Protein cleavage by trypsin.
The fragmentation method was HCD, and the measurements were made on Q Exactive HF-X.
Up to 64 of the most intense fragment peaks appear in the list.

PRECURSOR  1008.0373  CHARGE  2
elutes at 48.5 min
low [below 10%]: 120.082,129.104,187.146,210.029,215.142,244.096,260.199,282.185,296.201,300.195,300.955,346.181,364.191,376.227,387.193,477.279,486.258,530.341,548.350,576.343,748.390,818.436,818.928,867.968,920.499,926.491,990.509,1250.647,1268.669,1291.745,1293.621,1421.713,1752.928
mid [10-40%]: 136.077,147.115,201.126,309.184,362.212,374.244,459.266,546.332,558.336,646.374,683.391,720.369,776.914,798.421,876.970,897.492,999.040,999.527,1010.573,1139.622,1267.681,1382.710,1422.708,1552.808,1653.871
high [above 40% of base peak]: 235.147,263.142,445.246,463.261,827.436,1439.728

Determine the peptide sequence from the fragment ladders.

For the precursor at m/z 1008.0373 in charge state 2+, the neutral mass is 2014.060 Da.

Stepping through the y ions from the C-terminus, beginning from water plus a proton (19.018):
y1 147.115: +128.097 = K
y2 260.199: +113.084 = L/I
y3 374.244: +114.045 = N
y5 546.332: +172.088 = a gap consistent with A + T
y6 683.391: +137.059 = H
y7 798.421: +115.030 = D
y8 897.492: +99.071 = V
y9 1010.573: +113.081 = L/I
y10 1139.622: +129.049 = E
y11 1267.681: +128.059 = Q
y12 1382.710: +115.029 = D
y13 1439.728: +57.018 = G
y14 1552.808: +113.080 = L/I
y15 1653.871: +101.063 = T
y16 1752.928: +99.057 = V
What remains between the final y ion and the whole peptide (MH+)? 262.14 = a gap consistent with V + Y

b ladder as read from the N-terminus, with a proton (1.007) as the base:
b2 263.142: +262.135 = a gap consistent with V + Y
b3 362.212: +99.070 = V
b4 463.261: +101.049 = T
b5 576.343: +113.082 = L/I
b7 748.390: +172.047 = a gap consistent with D + G

These steps get as far as [262.135 Da]VTLGDQELVDH[172.088 Da]NLK, leaving the gaps open. I and L are not distinguished.

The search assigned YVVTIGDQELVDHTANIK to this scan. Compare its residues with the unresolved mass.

262.135 Da is YV, whose residues add up to 262.132.
172.088 Da is TA, whose residues add up to 172.085.
Its calculated mass is 2014.037 Da, and the precursor gives 2014.060.

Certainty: secure, 99%
Peak annotations: 147.115 (y1 +K) | 260.199 (y2 +I) | 374.244 (y3 +N) | 546.332 (y5 +TA) | 683.391 (y6 +H) | 798.421 (y7 +D) | 897.492 (y8 +V) | 1010.573 (y9 +L) | 1139.622 (y10 +E) | 1267.681 (y11 +Q) | 1382.710 (y12 +D) | 1439.728 (y13 +G) | 720.369 (y13 2+) | 1552.808 (y14 +I) | 776.914 (y14 2+) | 1653.871 (y15 +T) | 827.436 (y15 2+) | 1752.928 (y16 +V) | 876.970 (y16 2+) | 263.142 (b2 +YV) | 362.212 (b3 +V) | 463.261 (b4 +T) | 576.343 (b5 +I) | 748.390 (b7 +GD) | 129.104 (y1-H2O) | 1250.647 (y11-NH3) | 1421.713 (y13-H2O) | 1422.708 (y13-NH3) | 818.436 (y15-H2O 2+) | 818.928 (y15-NH3 2+) | 867.968 (y16-H2O 2+) | 445.246 (b4-H2O) | 558.336 (b5-H2O) | 235.147 (a2) | 548.350 (a5) | 999.040 (p-H2O 2+) | 999.527 (p-NH3 2+) | 187.146 (internal-TI-CO) | 201.126 (internal-VT) | 215.142 (internal-TI) | 244.096 (internal-DQ) | 282.185 (internal-VVT-H2O) | 300.195 (internal-VVT) | 387.193 (internal-TIGD) | 136.077 (imm(Y))